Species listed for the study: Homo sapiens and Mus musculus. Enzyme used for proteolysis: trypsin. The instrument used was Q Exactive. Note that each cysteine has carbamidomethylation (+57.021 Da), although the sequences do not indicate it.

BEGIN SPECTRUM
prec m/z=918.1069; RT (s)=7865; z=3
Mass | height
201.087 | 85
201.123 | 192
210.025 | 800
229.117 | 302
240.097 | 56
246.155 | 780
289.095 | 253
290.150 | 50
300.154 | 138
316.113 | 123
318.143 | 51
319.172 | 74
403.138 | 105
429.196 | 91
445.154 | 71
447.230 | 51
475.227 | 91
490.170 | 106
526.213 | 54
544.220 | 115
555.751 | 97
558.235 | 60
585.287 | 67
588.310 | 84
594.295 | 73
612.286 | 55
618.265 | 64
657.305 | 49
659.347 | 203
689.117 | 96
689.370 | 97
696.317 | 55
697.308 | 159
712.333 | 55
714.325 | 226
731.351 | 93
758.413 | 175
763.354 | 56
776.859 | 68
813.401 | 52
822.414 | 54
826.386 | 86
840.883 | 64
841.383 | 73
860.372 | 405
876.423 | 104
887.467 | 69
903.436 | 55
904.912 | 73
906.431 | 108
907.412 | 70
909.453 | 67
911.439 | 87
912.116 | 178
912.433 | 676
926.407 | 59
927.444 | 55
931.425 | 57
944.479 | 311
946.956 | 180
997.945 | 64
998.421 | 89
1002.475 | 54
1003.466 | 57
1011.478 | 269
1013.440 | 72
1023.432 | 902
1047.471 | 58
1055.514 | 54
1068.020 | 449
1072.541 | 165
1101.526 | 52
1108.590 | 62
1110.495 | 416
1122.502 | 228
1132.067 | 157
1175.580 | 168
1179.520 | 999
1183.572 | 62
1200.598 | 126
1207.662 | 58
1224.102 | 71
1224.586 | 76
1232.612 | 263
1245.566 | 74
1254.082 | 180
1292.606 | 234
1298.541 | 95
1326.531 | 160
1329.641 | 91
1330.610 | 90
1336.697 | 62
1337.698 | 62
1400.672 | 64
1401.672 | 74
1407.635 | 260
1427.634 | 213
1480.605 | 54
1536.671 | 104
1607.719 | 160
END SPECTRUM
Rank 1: no confident match
Precursor neutral mass: 2751.299 Da